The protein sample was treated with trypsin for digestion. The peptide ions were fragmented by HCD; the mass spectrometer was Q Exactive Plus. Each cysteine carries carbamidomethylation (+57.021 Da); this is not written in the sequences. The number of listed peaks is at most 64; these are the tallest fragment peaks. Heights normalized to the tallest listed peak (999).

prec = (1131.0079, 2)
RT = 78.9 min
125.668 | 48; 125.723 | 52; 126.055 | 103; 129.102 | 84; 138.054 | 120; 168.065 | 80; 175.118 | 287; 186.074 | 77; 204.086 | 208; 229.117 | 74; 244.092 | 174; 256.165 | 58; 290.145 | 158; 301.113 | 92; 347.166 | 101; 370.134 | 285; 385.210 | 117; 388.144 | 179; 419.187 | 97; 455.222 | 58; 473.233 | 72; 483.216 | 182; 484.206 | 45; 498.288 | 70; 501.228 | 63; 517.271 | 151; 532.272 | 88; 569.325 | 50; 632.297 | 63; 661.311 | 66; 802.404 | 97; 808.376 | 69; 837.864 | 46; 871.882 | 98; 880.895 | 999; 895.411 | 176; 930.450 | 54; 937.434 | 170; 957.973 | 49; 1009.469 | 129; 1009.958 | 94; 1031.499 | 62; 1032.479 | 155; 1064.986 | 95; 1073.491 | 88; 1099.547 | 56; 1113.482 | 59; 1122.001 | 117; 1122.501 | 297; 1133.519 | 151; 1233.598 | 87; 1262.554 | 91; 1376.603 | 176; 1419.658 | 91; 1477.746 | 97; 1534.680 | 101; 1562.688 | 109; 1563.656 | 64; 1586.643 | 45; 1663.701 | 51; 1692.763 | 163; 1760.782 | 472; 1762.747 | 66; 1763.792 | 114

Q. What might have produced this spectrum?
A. DQGSLPTWNETHSFEIEDR
Confidence: 0.99

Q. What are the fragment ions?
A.
- 175.118: y1
- 290.145: y2
- 419.187: y3
- 532.272: y4
- 661.311: y5
- 808.376: y6
- 895.411: y7
- 1032.479: y8
- 1133.519: y9
- 1262.554: y10
- 1376.603: y11
- 1562.688: y12
- 1760.782: y14
- 880.895: y14²⁺
- 937.434: y15²⁺
- 1009.469: y17²⁺
- 1073.491: y18²⁺
- 244.092: b2
- 301.113: b3
- 388.144: b4
- 501.228: b5
- 871.882: y14-H2O²⁺
- 1064.986: y18-NH3²⁺
- 370.134: b4-H2O
- 483.216: b5-H2O
- 484.206: b5-NH3
- 473.233: a5
- 1122.001: parent-H2O²⁺
- 1122.501: parent-NH3²⁺

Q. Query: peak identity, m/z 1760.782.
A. m/z 1760.782 is assigned as y14, that is, the last 14 residues (PTWNETHSFEIEDR), charge 1+.

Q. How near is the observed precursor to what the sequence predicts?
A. The calculated m/z equals 1131.0089; accordingly, the error equals -0.9 ppm.